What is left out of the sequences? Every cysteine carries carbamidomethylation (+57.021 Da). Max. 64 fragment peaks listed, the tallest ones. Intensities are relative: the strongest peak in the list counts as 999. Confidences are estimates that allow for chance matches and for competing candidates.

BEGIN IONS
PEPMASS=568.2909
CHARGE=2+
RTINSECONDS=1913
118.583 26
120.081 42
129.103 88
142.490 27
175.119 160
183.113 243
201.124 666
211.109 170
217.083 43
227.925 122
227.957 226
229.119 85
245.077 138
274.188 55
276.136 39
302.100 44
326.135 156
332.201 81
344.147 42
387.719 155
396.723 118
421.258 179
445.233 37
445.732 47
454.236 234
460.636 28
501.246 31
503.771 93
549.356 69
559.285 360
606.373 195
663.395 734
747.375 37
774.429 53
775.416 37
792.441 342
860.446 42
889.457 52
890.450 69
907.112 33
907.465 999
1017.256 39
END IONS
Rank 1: EVDEGGKFVR
Match confidence: near certain, 99%
Other possibilities: none in contention
Modified residues: none; Chemical formula: C49H78N14O17; Theoretical neutral mass: 1134.5669 Da; Peptide ends: one end was not made by the enzyme
Peak assignments: 120.081: Imm-F | 175.119: y1 | 201.124: a2 | 211.109: b2-H2O | 217.083: int DE-CO | 229.119: b2 | 245.077: int DE | 274.188: y2 | 302.100: int DEG | 326.135: b3-H2O | 332.201: y6++ | 344.147: b3 | 387.719: y7-H2O++ | 396.723: y7++ | 421.258: y3 | 445.233: y8-H2O++ | 454.236: y8++ | 503.771: y9++ | 549.356: y4 | 559.285: parent-H2O++ | 606.373: y5 | 663.395: y6 | 774.429: y7-H2O | 775.416: y7-NH3 | 792.441: y7 | 889.457: y8-H2O | 907.465: y8

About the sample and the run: Species in the dataset: Mus musculus and Heterocephalus glaber. Sample details: extract: in-gel tryptic digest. The protein sample was treated with trypsin for digestion. MS2 spectra: HCD, acquired on Orbitrap Exploris 480.